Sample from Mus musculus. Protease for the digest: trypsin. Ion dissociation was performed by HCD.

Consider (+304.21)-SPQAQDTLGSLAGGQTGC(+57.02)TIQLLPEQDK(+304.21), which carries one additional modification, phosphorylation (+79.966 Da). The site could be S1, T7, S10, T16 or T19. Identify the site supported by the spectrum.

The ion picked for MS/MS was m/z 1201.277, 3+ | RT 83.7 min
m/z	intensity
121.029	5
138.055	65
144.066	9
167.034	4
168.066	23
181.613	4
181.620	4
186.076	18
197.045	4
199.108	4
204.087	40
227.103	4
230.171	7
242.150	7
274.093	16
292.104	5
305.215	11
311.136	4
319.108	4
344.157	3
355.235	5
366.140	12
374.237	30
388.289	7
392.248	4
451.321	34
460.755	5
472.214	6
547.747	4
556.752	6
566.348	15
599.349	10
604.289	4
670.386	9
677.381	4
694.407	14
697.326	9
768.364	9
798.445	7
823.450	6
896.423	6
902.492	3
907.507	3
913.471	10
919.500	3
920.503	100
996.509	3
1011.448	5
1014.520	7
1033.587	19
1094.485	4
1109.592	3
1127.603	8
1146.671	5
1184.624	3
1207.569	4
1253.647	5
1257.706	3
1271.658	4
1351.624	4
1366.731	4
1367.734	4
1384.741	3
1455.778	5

The modification must be on S1, not on T7, to fit b3 at 697.326, b4 at 768.364 and b5 at 896.423. There is a fit between b3 at 697.326, b4 at 768.364 and b5 at 896.423 and S1, and none between b3 at 697.326, b4 at 768.364 and b5 at 896.423 and S10. The ion evidence from b3 at 697.326, b4 at 768.364 and b5 at 896.423 matches a modified S1 and not a modification on T16. The answer is S1, corresponding to (+304.21)-S(+79.97)PQAQDTLGSLAGGQTGC(+57.02)TIQLLPEQDK(+304.21).

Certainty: confident, 99%
Assigned peaks:
451.321 → y1
566.348 → y2
694.407 → y3
823.450 → y4
920.503 → y5
460.755 → y5(2+)
1033.587 → y6
1146.671 → y7
472.214 → b1
697.326 → b3
768.364 → b4
896.423 → b5
1011.448 → b6
677.381 → y3-17
902.492 → y5-18
1257.706 → y8-17
599.349 → b3-98
670.386 → b4-98
798.445 → b5-98
913.471 → b6-98
1014.520 → b7-98
1094.485 → b7-18
1127.603 → b8-98
1207.569 → b8-18
1184.624 → b9-98
1271.658 → b10-98
1351.624 → b10-18
1384.741 → b11-98
1455.778 → b12-98
199.108 → int PE-28
227.103 → int PE
242.150 → int IQ
319.108 → int TGC(+57.02)
344.157 → int GGQT
355.235 → int IQL
305.215 → intact tag